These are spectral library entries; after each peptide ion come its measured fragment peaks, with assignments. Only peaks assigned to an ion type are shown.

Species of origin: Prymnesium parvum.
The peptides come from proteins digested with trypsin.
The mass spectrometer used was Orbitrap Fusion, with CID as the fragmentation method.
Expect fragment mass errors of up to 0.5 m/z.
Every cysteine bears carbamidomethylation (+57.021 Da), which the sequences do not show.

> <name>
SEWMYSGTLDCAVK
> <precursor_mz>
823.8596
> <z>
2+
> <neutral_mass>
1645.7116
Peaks
403.16  0.391 [b3]
477.29  0.335 [y4]
534.25  0.353 [b4]
592.42  0.164 [y5]
679.18  0.126 [b5-H2O]
697.24  0.311 [b5]
705.27  0.195 [y6]
715.81  0.457 [y12²⁺]
784.30  0.359 [b6]
788.37  0.107 [y7-H2O]
806.36  0.198 [y7]
814.82  0.928 [parent-H2O²⁺]
845.45  0.095 [y8-H2O]
863.51  0.673 [y8]
950.50  0.835 [y9]
1055.49  0.194 [b9]
1113.62  1.000 [y10]
1244.54  0.272 [y11]
1482.66  0.087 [b13-H2O]
1500.63  0.278 [b13]
$$$$
Chance of being right: 0.99